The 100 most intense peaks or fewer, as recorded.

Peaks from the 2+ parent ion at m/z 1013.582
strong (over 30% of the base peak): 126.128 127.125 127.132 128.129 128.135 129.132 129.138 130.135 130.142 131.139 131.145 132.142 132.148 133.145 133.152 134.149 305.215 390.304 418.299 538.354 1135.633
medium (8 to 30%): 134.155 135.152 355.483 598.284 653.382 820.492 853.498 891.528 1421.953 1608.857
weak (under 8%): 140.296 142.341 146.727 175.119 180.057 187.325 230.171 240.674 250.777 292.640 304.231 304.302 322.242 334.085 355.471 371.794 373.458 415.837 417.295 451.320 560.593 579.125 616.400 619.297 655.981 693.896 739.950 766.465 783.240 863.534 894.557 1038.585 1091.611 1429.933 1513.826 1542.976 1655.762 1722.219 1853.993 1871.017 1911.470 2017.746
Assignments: 451.320 y1 | 538.354 y2 | 653.382 y3 | 766.465 y4 | 853.498 y5 | 1038.585 y7 | 1135.633 y8 | 1608.857 y13 | 418.299 b1 | 616.400 b3 | 820.492 b5 | 891.528 b6 | 390.304 a1 | 863.534 a6 | 598.284 int PGQSLD | 305.215 whole tag | 126.128 reporter | 127.125 reporter | 127.132 reporter | 128.129 reporter | 128.135 reporter | 129.132 reporter | 129.138 reporter | 130.135 reporter | 130.142 reporter | 131.139 reporter | 131.145 reporter | 132.142 reporter | 132.148 reporter | 133.145 reporter | 133.152 reporter | 134.149 reporter | 134.155 reporter | 135.152 reporter
Best match: (+304.21)-LPTFGAPGQSLDSK(+304.21)
Match probability: 99%
Mods: a TMTpro tag on the N-terminus and a TMTpro tag on K14
Matched intensity: 86%
Bond coverage: 10 of 13
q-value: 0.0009
Protein: E3 ubiquitin/ISG15 ligase TRIM25 (Trim25, Q61510)
Location: 408-421
Species: Mus musculus

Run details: Material from Mus musculus was analysed. The proteins were cleaved with trypsin. Spectra were recorded on Q Exactive HF using HCD fragmentation.